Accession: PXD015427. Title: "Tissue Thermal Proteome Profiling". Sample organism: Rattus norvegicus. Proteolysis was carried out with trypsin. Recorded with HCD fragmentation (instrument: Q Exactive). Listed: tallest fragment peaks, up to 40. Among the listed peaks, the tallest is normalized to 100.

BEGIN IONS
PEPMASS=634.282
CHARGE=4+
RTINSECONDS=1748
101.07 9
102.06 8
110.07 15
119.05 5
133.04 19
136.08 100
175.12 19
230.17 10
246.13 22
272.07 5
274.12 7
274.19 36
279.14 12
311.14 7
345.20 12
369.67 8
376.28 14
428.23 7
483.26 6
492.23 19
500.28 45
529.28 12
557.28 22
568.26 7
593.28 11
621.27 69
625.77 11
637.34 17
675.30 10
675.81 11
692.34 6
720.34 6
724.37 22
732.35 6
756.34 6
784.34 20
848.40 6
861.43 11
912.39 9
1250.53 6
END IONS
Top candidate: [TMT6plex]-DM[Oxidation]EYQC[Carbamidomethyl]IVDNC[Carbamidomethyl]HSHPEVR
Chance of being right: 0.99
Not ruled out: none in contention
Modifications: a TMT 6/10/11-plex tag on the N-terminus, oxidation on M2, carbamidomethylation on C6 and carbamidomethylation on C11; Molecular formula: C101[13C]4H161N30[15N]O36S3; Theoretical neutral mass: 2533.0987 Da; Matched intensity: 88%
Fragment assignments: 175.12 -> y1, 274.19 -> y2, 500.28 -> y4, 637.34 -> y5, 724.37 -> y6, 861.43 -> y7, 568.26 -> y9++, 1250.53 -> y10, 625.77 -> y10++, 675.30 -> y11++, 345.20 -> b1, 492.23 -> b2, 621.27 -> b3, 784.34 -> b4, 912.39 -> b5, 483.26 -> y4-NH3, 428.23 -> b2-CH4SO, 557.28 -> b3-CH4SO, 720.34 -> b4-CH4SO, 848.40 -> b5-CH4SO, 593.28 -> a3, 756.34 -> a4, 246.13 -> int. C[Carbamidomethyl]I-CO, 274.12 -> int. C[Carbamidomethyl]I, 101.07 -> Q immonium, 102.06 -> E immonium, 110.07 -> H immonium, 133.04 -> C(cam) immonium, 136.08 -> Y immonium, 230.17 -> tag ion, 675.81 -> y11++ M+1